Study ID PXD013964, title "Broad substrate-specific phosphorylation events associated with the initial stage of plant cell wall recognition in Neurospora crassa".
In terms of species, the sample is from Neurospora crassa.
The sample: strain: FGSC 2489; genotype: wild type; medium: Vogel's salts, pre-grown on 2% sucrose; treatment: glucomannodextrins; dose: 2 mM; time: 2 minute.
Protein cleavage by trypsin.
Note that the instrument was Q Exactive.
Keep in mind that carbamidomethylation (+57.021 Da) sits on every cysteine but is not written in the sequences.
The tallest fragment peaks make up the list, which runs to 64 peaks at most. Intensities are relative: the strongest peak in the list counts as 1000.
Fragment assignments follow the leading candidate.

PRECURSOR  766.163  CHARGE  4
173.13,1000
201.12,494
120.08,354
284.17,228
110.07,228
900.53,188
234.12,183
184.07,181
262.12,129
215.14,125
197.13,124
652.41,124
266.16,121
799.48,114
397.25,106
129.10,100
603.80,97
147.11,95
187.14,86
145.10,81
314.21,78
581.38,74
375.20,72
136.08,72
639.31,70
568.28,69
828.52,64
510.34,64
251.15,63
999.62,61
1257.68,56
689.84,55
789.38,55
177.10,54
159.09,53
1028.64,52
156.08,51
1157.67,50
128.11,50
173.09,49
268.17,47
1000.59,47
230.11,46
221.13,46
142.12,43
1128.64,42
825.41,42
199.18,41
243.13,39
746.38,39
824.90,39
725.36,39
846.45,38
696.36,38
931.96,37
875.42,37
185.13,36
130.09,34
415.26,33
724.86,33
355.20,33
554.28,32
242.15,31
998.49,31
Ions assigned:
a2 173.13
b2 201.12
F immonium 120.08
y2 284.17
H immonium 110.07
y8 900.53
int(FN-CO) 234.12
int(FN) 262.12
int(LT) 215.14
int(LT-H2O) 197.13
y6 652.41
y2-H2O 266.16
y7 799.48
y3 397.25
y1-H2O 129.10
y1 147.11
int(LT-CO) 187.14
int(TA-CO) 145.10
b3 314.21
y5 581.38
y4 510.34
int(LH) 251.15
y11 1257.68
int(TA) 173.09
int(TAG) 230.11
y10 1128.64
int(IE) 243.13
int(AI) 185.13
y1-NH3 130.09
b4 415.26
ID: SILTAGFNCVLHVHAAIEEVTFAALLHK
Estimated probability: 99%
Mods: only the fixed ones | Elemental formula: C140H221N37O38S | Theoretical neutral mass: 3060.6219 Da | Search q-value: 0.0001 | Taxon: Neurospora crassa | Measured neutral mass: 3060.623 Da